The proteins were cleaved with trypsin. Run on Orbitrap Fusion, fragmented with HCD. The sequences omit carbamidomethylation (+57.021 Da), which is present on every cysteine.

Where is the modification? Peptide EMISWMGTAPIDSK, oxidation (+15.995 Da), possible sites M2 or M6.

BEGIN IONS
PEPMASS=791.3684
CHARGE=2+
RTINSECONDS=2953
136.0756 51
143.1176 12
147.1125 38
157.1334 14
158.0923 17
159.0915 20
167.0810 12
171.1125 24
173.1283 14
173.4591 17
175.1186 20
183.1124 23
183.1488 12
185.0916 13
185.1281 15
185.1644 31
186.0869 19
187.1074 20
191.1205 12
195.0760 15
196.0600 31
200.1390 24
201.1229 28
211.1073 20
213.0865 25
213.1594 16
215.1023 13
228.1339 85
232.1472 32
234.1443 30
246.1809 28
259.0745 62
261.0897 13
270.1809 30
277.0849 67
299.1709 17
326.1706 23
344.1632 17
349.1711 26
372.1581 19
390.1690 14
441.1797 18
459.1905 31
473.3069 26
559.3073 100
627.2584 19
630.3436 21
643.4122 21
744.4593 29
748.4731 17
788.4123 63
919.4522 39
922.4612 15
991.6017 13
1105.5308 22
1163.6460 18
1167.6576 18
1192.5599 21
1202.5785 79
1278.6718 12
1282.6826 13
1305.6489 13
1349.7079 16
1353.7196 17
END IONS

The ions b2 at 277.0849, y9 at 919.4522 and y10 at 1105.5308 fit M2 and not M6. The modification is located at M2, i.e. EM[+15.9949]ISWMGTAPIDSK.

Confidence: 99%
Fragment matches: 147.1125 = y1; 159.0915 = imm(W); 213.0865 = b2-CH4SO; 234.1443 = y2; 259.0745 = b2-H2O; 277.0849 = b2; 326.1706 = b3-CH4SO; 349.1711 = y3; 372.1581 = b3-H2O; 390.1690 = b3; 459.1905 = b4-H2O; 559.3073 = y5; 630.3436 = y6; 788.4123 = y8; 919.4522 = y9; 1105.5308 = y10; 1192.5599 = y11; 1305.6489 = y12